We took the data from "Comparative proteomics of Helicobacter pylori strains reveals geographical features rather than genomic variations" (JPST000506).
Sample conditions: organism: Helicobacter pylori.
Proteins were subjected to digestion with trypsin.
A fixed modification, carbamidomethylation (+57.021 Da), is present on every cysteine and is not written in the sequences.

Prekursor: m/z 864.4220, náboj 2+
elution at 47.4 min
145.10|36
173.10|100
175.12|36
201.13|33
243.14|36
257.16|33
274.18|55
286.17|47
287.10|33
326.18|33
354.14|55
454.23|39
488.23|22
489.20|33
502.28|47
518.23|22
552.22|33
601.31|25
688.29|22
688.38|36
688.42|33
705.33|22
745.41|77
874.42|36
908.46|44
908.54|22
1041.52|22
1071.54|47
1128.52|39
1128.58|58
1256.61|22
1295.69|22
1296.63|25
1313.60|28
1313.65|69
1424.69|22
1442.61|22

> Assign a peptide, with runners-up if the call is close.
- TALEGQGYYGSVVEVR [firm, 99%]

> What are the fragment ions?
[(173.10, "b2"), (745.41, "y7"), (1313.65, "y12"), (1128.58, "y10"), (274.18, "y2"), (502.28, "y4"), (1071.54, "y9"), (286.17, "b3"), (908.46, "y8"), (454.23, "b5-18"), (145.10, "a2"), (175.12, "y1"), (688.38, "y6"), (257.16, "y2-17"), (1296.63, "y12-17"), (1256.61, "y11"), (1424.69, "y13-18")]

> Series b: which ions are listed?
b2 and b3.

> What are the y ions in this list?
y1, y2, y4, y6, y7, y8, y9, y10, y11 and y12.

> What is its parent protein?
Outer membrane protein assembly factor BamA (bamA, O25369, Helicobacter pylori), residues 183 to 198.

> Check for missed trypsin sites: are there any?
No missed sites.